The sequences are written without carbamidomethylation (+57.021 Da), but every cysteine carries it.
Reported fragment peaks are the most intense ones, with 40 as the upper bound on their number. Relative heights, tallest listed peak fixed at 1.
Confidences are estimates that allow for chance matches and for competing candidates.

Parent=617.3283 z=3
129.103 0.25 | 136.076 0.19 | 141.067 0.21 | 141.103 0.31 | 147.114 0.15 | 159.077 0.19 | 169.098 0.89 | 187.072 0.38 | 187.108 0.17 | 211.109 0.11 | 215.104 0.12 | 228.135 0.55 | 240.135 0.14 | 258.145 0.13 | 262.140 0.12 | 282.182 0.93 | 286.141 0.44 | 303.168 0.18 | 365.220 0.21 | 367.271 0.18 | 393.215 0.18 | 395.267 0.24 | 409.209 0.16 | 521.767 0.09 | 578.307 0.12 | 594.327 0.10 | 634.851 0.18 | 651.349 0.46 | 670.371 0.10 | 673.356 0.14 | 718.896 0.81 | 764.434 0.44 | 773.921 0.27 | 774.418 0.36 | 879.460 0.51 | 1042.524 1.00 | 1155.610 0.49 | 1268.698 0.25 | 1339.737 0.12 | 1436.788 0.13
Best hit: ADVQPALLYDLGGKFDK
Certainty: fairly confident
Next best: ADVQPAILYDLGGKFDK [doubtful]
Theoretical neutral mass: 1848.9622 Da; Precursor mass error: +0.5 ppm; Share of listed intensity explained: 90%; Backbone bonds with an ion: 14 of 16; Precursor neutral mass: 1848.963 Da
Interpreted peaks (best match): 1042.52 = y9, 282.18 = internal PAL, 169.10 = internal PA, 718.90 = y13(2+), 228.14 = internal VQ, 879.46 = y8, 1155.61 = y10, 651.35 = y6, 286.14 = b3, 764.43 = y7, 187.07 = b2, 774.42 = y14-NH3(2+), 141.10 = internal PA-CO, 773.92 = y14-H2O(2+), 129.10 = y1-H2O, 1268.70 = y11, 395.27 = internal PALL, 136.08 = imm. Y, 159.08 = a2, 634.85 = y11(2+), 187.11 = internal DV-CO, 409.21 = y3, 147.11 = y1, 673.36 = internal PALLYD, 258.15 = a3, 1436.79 = y13, 578.31 = y10(2+), 262.14 = y2, 1339.74 = y12, 215.10 = internal DV, 594.33 = y5, 670.37 = y12(2+), 521.77 = y9(2+)

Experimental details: Protease used: trypsin. The instrument was Q Exactive.